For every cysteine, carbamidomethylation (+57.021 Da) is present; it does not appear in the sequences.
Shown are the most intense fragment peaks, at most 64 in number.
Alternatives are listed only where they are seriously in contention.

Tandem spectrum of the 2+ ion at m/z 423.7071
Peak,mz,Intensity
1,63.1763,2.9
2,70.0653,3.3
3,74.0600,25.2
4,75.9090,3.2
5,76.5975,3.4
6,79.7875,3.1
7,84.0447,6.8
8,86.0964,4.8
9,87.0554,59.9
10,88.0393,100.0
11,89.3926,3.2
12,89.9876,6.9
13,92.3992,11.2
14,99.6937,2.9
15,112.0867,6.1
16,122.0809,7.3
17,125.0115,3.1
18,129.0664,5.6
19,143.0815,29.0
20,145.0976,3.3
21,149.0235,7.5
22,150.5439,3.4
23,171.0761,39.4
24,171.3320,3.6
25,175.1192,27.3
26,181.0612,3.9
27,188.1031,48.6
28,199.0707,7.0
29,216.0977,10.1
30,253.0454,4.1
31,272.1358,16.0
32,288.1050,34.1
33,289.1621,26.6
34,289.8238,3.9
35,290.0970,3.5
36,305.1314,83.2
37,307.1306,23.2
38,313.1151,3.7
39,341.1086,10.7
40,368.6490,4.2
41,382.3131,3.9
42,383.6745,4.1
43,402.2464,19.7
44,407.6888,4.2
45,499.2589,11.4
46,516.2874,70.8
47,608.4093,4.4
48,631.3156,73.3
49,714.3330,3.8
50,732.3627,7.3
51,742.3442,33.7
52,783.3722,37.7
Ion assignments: 88.0393 [immonium D], 631.3156 [y5], 516.2874 [y4], 87.0554 [a1], 188.1031 [a2], 175.1192 [y1], 289.1621 [y2], 74.0600 [immonium T], 402.2464 [y3], 272.1358 [y2-NH3], 499.2589 [y4-NH3], 216.0977 [b2], 732.3627 [y6], 199.0707 [b2-NH3], 112.0867 [immonium R-NH3], 86.0964 [immonium L/I], 313.1151 [b3-H2O]
Call: NTDNLNR (secure)
Monoisotopic mass: 845.3991 Da
Bonds covered: 6 of 6
Protein: UPF0174 protein HP_1588 (HP_1588, O26107)
Precursor neutral mass: 845.400 Da
Residues the ladder does not order: none

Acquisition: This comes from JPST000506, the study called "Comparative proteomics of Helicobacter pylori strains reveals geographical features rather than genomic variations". Sample details: organism: Helicobacter pylori. The protein sample was treated with trypsin for digestion.